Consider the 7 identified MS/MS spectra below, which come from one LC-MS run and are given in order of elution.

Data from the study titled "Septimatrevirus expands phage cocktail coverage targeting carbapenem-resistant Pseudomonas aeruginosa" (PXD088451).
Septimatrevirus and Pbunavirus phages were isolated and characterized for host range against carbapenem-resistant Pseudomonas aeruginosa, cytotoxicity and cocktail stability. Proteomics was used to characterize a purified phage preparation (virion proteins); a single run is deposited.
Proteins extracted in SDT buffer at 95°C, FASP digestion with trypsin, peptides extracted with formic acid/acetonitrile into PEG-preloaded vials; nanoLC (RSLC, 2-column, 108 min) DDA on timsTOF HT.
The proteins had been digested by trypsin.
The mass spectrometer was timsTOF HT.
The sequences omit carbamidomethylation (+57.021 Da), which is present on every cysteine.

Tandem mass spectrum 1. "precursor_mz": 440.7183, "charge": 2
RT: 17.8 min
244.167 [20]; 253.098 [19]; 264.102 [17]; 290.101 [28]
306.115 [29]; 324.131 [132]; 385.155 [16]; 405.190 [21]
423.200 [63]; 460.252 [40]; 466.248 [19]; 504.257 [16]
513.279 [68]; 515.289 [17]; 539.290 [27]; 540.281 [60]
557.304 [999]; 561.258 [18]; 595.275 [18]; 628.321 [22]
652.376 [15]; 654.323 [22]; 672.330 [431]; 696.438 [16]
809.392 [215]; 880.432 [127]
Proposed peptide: AHDPSTPR, confident
PTMs: none
Mass error: +2.5 ppm
Bonds covered: 4 of 7
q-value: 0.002
Interpreted peaks:
244.167 [20] = ?; 253.098 [19] = ?; 264.102 [17] = ?; 290.101 [28] = ?
306.115 [29] = ?; 324.131 [132] = b3; 385.155 [16] = ?; 405.190 [21] = ?
423.200 [63] = ?; 460.252 [40] = y4; 466.248 [19] = ?; 504.257 [16] = ?
513.279 [68] = ?; 515.289 [17] = ?; 539.290 [27] = y5-H2O; 540.281 [60] = y5-NH3
557.304 [999] = y5; 561.258 [18] = ?; 595.275 [18] = ?; 628.321 [22] = ?
652.376 [15] = ?; 654.323 [22] = y6-H2O; 672.330 [431] = y6; 696.438 [16] = ?
809.392 [215] = y7; 880.432 [127] = precursor

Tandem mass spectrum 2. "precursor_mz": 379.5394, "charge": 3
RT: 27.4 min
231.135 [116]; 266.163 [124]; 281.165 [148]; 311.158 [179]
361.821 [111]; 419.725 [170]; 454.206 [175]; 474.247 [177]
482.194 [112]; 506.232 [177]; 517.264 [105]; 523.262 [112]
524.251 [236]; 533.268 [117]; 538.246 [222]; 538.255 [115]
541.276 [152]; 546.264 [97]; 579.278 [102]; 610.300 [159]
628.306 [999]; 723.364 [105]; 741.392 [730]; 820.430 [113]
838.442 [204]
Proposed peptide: QAVPLSQEHK, fairly confident
PTMs: none
Mass error: -1.9 ppm
Bonds covered: 4 of 9
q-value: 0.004
Interpreted peaks:
231.135 [116] = ?; 266.163 [124] = y2-H2O; 281.165 [148] = b3-H2O; 311.158 [179] = ?
361.821 [111] = ?; 419.725 [170] = y7++; 454.206 [175] = ?; 474.247 [177] = ?
482.194 [112] = ?; 506.232 [177] = ?; 517.264 [105] = ?; 523.262 [112] = y4-H2O
524.251 [236] = y4-NH3; 533.268 [117] = ?; 538.246 [222] = ?; 538.255 [115] = ?
541.276 [152] = y4; 546.264 [97] = ?; 579.278 [102] = ?; 610.300 [159] = y5-H2O
628.306 [999] = y5; 723.364 [105] = ?; 741.392 [730] = y6; 820.430 [113] = y7-H2O
838.442 [204] = y7

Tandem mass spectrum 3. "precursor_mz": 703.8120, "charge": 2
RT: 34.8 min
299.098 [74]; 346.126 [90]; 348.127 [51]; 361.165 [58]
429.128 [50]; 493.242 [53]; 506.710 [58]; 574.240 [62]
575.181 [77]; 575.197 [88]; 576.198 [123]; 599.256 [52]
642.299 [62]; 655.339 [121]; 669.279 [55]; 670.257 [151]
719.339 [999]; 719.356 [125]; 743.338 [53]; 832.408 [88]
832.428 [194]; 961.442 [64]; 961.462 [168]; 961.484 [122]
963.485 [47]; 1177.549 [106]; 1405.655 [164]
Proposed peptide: DNSEELPEM(ox)AQK, fairly confident
PTMs: oxidation on M9
Mass error: +4.5 ppm
Bonds covered: 5 of 11
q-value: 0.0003
Interpreted peaks:
299.098 [74] = b3-H2O; 346.126 [90] = int. SEE; 348.127 [51] = ?; 361.165 [58] = ?
429.128 [50] = b4-NH3; 493.242 [53] = y4; 506.710 [58] = ?; 574.240 [62] = ?
575.181 [77] = ?; 575.197 [88] = b5; 576.198 [123] = ?; 599.256 [52] = ?
642.299 [62] = ?; 655.339 [121] = y6-CH4SO; 669.279 [55] = ?; 670.257 [151] = b6-H2O
719.339 [999] = y6; 719.356 [125] = ?; 743.338 [53] = ?; 832.408 [88] = ?
832.428 [194] = y7; 961.442 [64] = ?; 961.462 [168] = y8; 961.484 [122] = ?
963.485 [47] = ?; 1177.549 [106] = y10; 1405.655 [164] = ?

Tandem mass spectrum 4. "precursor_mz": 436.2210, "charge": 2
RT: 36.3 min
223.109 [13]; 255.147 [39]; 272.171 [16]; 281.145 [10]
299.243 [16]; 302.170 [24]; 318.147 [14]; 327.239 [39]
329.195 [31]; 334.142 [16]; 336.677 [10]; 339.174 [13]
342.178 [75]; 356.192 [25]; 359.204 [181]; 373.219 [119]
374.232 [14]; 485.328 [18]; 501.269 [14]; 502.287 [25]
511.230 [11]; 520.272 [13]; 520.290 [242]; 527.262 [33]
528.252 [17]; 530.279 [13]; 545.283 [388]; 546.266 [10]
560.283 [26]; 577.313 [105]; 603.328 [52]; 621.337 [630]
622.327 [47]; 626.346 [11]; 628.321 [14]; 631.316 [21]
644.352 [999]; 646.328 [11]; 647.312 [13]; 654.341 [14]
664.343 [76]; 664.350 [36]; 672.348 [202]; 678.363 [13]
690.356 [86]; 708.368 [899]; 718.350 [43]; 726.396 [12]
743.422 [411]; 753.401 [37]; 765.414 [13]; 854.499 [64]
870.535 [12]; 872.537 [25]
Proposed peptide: YSTFTPR, confident
PTMs: none
Mass error: +4.4 ppm
Bonds covered: 5 of 6
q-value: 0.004
Interpreted peaks:
223.109 [13] = a2; 255.147 [39] = y2-NH3; 272.171 [16] = y2; 281.145 [10] = ?
299.243 [16] = ?; 302.170 [24] = y5-H2O++; 318.147 [14] = ?; 327.239 [39] = ?
329.195 [31] = ?; 334.142 [16] = b3-H2O; 336.677 [10] = ?; 339.174 [13] = ?
342.178 [75] = ?; 356.192 [25] = y3-NH3; 359.204 [181] = ?; 373.219 [119] = y3
374.232 [14] = ?; 485.328 [18] = ?; 501.269 [14] = ?; 502.287 [25] = ?
511.230 [11] = ?; 520.272 [13] = ?; 520.290 [242] = y4; 527.262 [33] = ?
528.252 [17] = ?; 530.279 [13] = ?; 545.283 [388] = ?; 546.266 [10] = ?
560.283 [26] = ?; 577.313 [105] = ?; 603.328 [52] = y5-H2O; 621.337 [630] = y5
622.327 [47] = ?; 626.346 [11] = ?; 628.321 [14] = ?; 631.316 [21] = ?
644.352 [999] = ?; 646.328 [11] = ?; 647.312 [13] = ?; 654.341 [14] = ?
664.343 [76] = ?; 664.350 [36] = ?; 672.348 [202] = ?; 678.363 [13] = ?
690.356 [86] = y6-H2O; 708.368 [899] = y6; 718.350 [43] = ?; 726.396 [12] = ?
743.422 [411] = ?; 753.401 [37] = ?; 765.414 [13] = ?; 854.499 [64] = ?
870.535 [12] = ?; 872.537 [25] = ?
Apparently also in the isolation window: KVVWPSR/2 at m/z 436.26, with 327.239 -> b3; 359.204 -> y3; 545.283 -> y4; 644.352 -> y5; 743.422 -> y6

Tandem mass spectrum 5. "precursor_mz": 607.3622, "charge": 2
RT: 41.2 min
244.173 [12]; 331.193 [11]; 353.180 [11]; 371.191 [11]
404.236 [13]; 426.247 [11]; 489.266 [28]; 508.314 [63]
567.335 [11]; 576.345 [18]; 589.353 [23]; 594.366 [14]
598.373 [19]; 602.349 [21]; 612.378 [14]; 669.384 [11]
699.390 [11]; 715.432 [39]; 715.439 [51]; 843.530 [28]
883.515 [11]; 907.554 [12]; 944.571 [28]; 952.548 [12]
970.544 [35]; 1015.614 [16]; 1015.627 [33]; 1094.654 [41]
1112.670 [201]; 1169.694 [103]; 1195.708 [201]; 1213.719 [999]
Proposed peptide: TPATKLLGTSPK, confident
PTMs: none
Mass error: +1.7 ppm
Bonds covered: 9 of 11
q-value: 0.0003
Interpreted peaks:
244.173 [12] = ?; 331.193 [11] = y3; 353.180 [11] = b4-H2O; 371.191 [11] = b4
404.236 [13] = ?; 426.247 [11] = ?; 489.266 [28] = y5; 508.314 [63] = y10++
567.335 [11] = ?; 576.345 [18] = ?; 589.353 [23] = ?; 594.366 [14] = b6-H2O
598.373 [19] = ?; 602.349 [21] = y6; 612.378 [14] = b6; 669.384 [11] = ?
699.390 [11] = ?; 715.432 [39] = y7; 715.439 [51] = ?; 843.530 [28] = y8
883.515 [11] = b9; 907.554 [12] = ?; 944.571 [28] = y9; 952.548 [12] = b10-H2O
970.544 [35] = b10; 1015.614 [16] = y10; 1015.627 [33] = ?; 1094.654 [41] = y11-H2O
1112.670 [201] = y11; 1169.694 [103] = ?; 1195.708 [201] = ?; 1213.719 [999] = ?

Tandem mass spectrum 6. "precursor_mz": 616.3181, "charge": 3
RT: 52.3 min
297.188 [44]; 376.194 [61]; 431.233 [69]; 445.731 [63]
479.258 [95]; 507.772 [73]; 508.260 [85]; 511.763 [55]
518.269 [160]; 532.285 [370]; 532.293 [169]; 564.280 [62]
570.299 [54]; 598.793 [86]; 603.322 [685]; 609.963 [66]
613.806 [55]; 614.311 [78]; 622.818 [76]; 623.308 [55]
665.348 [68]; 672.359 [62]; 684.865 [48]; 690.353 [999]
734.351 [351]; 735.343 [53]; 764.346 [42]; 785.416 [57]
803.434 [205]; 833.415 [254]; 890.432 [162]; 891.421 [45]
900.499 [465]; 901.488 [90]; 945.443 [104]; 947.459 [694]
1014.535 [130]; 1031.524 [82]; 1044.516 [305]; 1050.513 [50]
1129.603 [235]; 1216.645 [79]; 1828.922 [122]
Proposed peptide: YRAEVDVGGPLSASGNVR, fairly confident
PTMs: none
Mass error: -0.5 ppm
Bonds covered: 8 of 17
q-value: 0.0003
Interpreted peaks:
297.188 [44] = ?; 376.194 [61] = ?; 431.233 [69] = ?; 445.731 [63] = ?
479.258 [95] = y10++; 507.772 [73] = y11++; 508.260 [85] = ?; 511.763 [55] = ?
518.269 [160] = ?; 532.285 [370] = y5; 532.293 [169] = ?; 564.280 [62] = ?
570.299 [54] = b11-H2O++; 598.793 [86] = ?; 603.322 [685] = y6; 609.963 [66] = ?
613.806 [55] = b12-H2O++; 614.311 [78] = b12-NH3++; 622.818 [76] = b12++; 623.308 [55] = ?
665.348 [68] = ?; 672.359 [62] = ?; 684.865 [48] = ?; 690.353 [999] = y7
734.351 [351] = b6; 735.343 [53] = ?; 764.346 [42] = ?; 785.416 [57] = y8-H2O
803.434 [205] = y8; 833.415 [254] = b7; 890.432 [162] = b8; 891.421 [45] = ?
900.499 [465] = y9; 901.488 [90] = ?; 945.443 [104] = ?; 947.459 [694] = b9
1014.535 [130] = y11; 1031.524 [82] = ?; 1044.516 [305] = b10; 1050.513 [50] = ?
1129.603 [235] = ?; 1216.645 [79] = ?; 1828.922 [122] = ?

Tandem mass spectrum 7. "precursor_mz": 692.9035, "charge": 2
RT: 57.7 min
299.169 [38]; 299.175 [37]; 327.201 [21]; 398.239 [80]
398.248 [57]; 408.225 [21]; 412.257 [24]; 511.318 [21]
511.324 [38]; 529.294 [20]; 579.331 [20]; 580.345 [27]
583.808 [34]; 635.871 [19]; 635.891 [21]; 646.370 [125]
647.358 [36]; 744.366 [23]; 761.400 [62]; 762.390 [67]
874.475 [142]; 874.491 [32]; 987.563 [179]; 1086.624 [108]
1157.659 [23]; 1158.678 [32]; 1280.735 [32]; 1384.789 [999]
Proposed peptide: NLAVLLDANRTGK, confident
PTMs: none
Mass error: +6.5 ppm
Bonds covered: 7 of 12
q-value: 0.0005
Interpreted peaks:
299.169 [38] = b3; 299.175 [37] = ?; 327.201 [21] = ?; 398.239 [80] = b4
398.248 [57] = ?; 408.225 [21] = ?; 412.257 [24] = ?; 511.318 [21] = ?
511.324 [38] = b5; 529.294 [20] = ?; 579.331 [20] = y11++; 580.345 [27] = ?
583.808 [34] = ?; 635.871 [19] = y12++; 635.891 [21] = ?; 646.370 [125] = y6
647.358 [36] = ?; 744.366 [23] = y7-NH3; 761.400 [62] = y7; 762.390 [67] = ?
874.475 [142] = y8; 874.491 [32] = ?; 987.563 [179] = y9; 1086.624 [108] = y10
1157.659 [23] = y11; 1158.678 [32] = ?; 1280.735 [32] = ?; 1384.789 [999] = precursor